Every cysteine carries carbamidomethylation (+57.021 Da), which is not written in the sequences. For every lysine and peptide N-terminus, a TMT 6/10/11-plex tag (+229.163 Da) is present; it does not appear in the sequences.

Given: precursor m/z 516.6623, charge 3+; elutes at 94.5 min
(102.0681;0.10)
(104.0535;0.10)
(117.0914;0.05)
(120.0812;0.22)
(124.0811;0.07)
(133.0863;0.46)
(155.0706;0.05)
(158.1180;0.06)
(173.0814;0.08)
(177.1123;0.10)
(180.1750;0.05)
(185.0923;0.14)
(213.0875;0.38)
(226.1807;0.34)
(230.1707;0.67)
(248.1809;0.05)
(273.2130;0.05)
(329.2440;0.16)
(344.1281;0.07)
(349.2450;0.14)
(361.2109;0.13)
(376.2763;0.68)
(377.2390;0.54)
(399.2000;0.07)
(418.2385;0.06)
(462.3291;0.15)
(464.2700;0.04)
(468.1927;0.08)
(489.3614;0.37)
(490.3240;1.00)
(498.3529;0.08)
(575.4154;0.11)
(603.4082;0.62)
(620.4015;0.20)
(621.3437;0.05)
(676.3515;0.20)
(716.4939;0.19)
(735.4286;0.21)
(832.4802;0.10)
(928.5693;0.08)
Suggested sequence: FLILPDMLK (near certain, 99%)
PTMs: only the fixed ones
Calculated monoisotopic mass: 1546.9563 Da
Matched intensity: 72%
Bonds covered: 8 of 8
Protein: Small nuclear ribonucleoprotein Sm D3 (Snrpd3, P62320)
Residues: 70-78
Order not shown by the fragments: none
Marked peaks: 104.0535: M immonium | 120.0812: F immonium | 185.0923: internal-PD-CO | 213.0875: internal-PD | 230.1707: cleaved tag | 344.1281: internal-PDM | 349.2450: a1+ | 376.2763: y1+ | 377.2390: b1+ | 462.3291: a2+ | 489.3614: y2+ | 490.3240: b2+ | 575.4154: a3+ | 603.4082: b3+ | 620.4015: y3+ | 716.4939: b4+ | 735.4286: y4+ | 832.4802: y5+ | 928.5693: b6+

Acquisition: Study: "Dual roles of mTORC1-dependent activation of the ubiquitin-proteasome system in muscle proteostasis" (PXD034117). The sample was sourced from Mus musculus. Conditions of this sample: material: skeletal muscle. Peptides were produced with trypsin as the protease. Acquired on Q Exactive HF.